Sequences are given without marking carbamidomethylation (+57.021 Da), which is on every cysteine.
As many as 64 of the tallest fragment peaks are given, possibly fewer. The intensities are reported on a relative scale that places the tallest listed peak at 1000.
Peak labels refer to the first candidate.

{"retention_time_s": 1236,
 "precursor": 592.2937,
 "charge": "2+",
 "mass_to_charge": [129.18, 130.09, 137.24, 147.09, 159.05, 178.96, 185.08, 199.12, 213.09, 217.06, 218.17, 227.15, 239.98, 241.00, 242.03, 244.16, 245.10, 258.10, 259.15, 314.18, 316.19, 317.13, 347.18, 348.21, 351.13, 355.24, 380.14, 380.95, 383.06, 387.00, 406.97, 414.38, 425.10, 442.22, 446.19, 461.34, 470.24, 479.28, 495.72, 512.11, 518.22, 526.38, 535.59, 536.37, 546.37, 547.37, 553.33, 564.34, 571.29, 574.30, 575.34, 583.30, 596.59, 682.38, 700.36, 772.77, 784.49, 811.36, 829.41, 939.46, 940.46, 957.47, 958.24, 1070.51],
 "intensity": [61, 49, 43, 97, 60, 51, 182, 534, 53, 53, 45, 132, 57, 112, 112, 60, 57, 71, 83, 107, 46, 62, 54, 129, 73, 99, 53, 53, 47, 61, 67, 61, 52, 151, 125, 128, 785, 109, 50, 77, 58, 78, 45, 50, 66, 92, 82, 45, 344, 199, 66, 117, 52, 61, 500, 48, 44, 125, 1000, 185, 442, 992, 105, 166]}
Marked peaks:
- 185.08: y1+
- 314.18: y2+
- 442.22: y3+
- 571.29: y4+
- 700.36: y5+
- 829.41: y6+
- 957.47: y7+
- 479.28: y7++
- 1070.51: y8+
- 227.15: b2+
- 355.24: b3+
- 553.33: y4-H2O+
- 682.38: y5-H2O+
- 811.36: y6-H2O+
- 939.46: y7-H2O+
- 470.24: y7-H2O++
- 199.12: a2+
- 583.30: precursor-H2O++
Candidate sequences:
#1 LLQEEEQER[Label:13C(6)15N(4)] (very high)
Bond coverage: 8 of 8; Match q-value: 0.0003; Protein: Insulin receptor substrate 4 (IRS4, O14654); Organism: Homo sapiens; Residues whose order the peaks leave open: none

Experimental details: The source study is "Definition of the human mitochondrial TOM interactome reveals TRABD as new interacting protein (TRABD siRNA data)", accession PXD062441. Material from Homo sapiens was analysed. Experimental condition: strain: HEK293 Flp-In T-REx; material: whole cell lysate; medium: SILAC DMEM high glucose with 10% dialyzed FBS; time: 72 h after siRNA transfection; silac mix: TRABD siRNA versus non-targeting siRNA. Proteins were proteolysed with trypsin. Data were collected with HCD fragmentation on Orbitrap Ascend. Fragments were measured at unit resolution, so match them within 0.5 m/z.